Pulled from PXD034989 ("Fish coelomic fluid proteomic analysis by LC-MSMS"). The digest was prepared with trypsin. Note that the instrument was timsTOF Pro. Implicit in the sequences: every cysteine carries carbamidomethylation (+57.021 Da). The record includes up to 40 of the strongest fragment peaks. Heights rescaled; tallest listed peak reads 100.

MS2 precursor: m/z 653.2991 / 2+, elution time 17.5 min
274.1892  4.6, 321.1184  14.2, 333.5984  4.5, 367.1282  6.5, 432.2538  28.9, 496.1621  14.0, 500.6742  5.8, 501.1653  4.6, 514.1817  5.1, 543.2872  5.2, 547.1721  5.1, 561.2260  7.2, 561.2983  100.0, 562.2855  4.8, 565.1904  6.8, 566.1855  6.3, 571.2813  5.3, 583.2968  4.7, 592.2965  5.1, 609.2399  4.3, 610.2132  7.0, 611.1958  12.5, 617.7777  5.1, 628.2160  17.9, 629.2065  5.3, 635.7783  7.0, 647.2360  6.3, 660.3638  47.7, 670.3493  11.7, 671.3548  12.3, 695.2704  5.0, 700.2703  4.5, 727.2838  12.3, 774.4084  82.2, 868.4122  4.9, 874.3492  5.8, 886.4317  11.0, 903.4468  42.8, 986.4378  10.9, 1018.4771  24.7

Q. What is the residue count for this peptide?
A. Residues: 12.

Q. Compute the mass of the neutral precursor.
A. Neutral mass: 1304.584 Da; formula: (m/z − 1.00728) × 2.

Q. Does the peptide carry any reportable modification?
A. No, none to report.

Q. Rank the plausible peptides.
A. EGTDENVEGTVR, near certain, 99%

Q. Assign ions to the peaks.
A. 561.2983: y5 | 774.4084: y7 | 660.3638: y6 | 903.4468: y8 | 432.2538: y4 | 1018.4771: y9 | 628.2160: b6-18 | 727.2838: b7-18 | 886.4317: y8-17 | 874.3492: b8 | 629.2065: b6-17 | 543.2872: y5-18 | 514.1817: b5-18 | 274.1892: y2

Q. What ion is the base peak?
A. m/z 561.2983 is labelled y5, which refers to the last 5 residues (EGTVR), charge 1+.

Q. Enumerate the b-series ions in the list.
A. b8.